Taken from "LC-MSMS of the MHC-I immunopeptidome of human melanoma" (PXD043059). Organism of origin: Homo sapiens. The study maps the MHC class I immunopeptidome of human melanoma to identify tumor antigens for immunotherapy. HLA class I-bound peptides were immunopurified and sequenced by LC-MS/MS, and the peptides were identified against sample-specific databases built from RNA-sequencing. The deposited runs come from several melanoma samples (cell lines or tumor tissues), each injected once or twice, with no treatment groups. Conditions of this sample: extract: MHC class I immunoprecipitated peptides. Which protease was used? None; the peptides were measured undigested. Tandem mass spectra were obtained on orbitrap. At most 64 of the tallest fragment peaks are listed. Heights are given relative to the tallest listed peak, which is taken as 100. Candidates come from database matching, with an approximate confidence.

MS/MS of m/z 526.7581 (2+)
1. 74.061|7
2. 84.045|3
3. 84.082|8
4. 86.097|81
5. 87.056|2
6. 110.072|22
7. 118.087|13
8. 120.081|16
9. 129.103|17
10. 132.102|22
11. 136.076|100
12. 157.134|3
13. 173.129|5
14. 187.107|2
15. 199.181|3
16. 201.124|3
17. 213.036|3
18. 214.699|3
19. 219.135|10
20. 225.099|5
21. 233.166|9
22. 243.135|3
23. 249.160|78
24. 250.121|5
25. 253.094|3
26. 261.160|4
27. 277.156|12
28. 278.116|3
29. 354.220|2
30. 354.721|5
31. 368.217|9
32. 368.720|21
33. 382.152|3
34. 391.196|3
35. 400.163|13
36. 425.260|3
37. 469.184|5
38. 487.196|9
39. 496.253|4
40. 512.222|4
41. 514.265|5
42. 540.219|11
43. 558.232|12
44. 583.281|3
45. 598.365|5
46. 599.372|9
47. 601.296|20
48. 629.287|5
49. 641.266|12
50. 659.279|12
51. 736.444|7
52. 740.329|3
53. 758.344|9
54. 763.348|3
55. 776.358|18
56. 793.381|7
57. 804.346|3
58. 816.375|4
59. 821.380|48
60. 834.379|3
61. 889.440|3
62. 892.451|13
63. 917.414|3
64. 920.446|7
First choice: YIFDHSATV (99%)
Mods: none
Theoretical neutral mass: 1051.4975 Da
Error: +4.0 ppm
Explained intensity: 58%
Cleavages seen: 7 of 8
From protein: Protein XRP2 (RP2, O75695)
Measured neutral mass: 1051.502 Da
Residues the ladder does not order: H5-S6
Fragment annotation:
* 118.09 = y_1 +V
* 219.14 = y_2 +T
* 514.27 = y_5 +HSA
* 629.29 = y_6 +D
* 776.36 = y_7 +F
* 889.44 = y_8 +I
* 277.16 = b_2 +YI
* 763.35 = b_6
* 834.38 = b_7 +A
* 201.12 = y_2-H2O
* 496.25 = y_5-H2O
* 758.34 = y_7-H2O
* 816.38 = b_7-H2O
* 917.41 = b_8-H2O
* 249.16 = a_2
* 225.10 = HS internal
* 233.17 = IF-CO internal
* 253.09 = DH internal
* 261.16 = IF internal
* 400.16 = FDH internal
* 487.20 = FDHS internal
* 74.06 = T immonium
* 86.10 = L/I immonium
* 110.07 = H immonium
* 120.08 = F immonium
* 136.08 = Y immonium